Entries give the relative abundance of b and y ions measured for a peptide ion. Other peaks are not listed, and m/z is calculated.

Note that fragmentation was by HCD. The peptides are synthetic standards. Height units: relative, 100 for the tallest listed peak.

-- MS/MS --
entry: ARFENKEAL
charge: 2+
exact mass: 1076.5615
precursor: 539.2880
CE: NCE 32
    132.102  28% "y1"
    203.139  27% "y2"
    228.146  13% "b2"
    375.214  5% "b3"
    438.222  100% "b7(2+)"
    473.741  83% "b8(2+)"
    504.257  37% "b4"
    574.320  5% "y5"
    618.299  60% "b5"
    746.394  70% "b6"
    875.437  37% "b7"
    946.474  7% "b8"

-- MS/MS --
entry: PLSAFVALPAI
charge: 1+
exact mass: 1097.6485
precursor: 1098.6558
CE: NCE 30
    211.144  28% "b2"
    298.176  31% "b3"
    369.213  33% "b4"
    516.282  65% "b5"
    615.350  61% "b6"
    686.387  95% "b7"
    799.471  100% "b8"

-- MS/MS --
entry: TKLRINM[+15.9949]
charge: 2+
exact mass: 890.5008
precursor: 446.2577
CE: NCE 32
    166.053  19% "y1"
    230.150  14% "b2"
    280.096  6% "y2"
    363.735  8% "b6(2+)"
    395.734  12% "y6(2+)"
    499.335  10% "b4"
    549.281  19% "y4"
    662.365  100% "y5"
    726.462  18% "b6"
    790.460  7% "y6"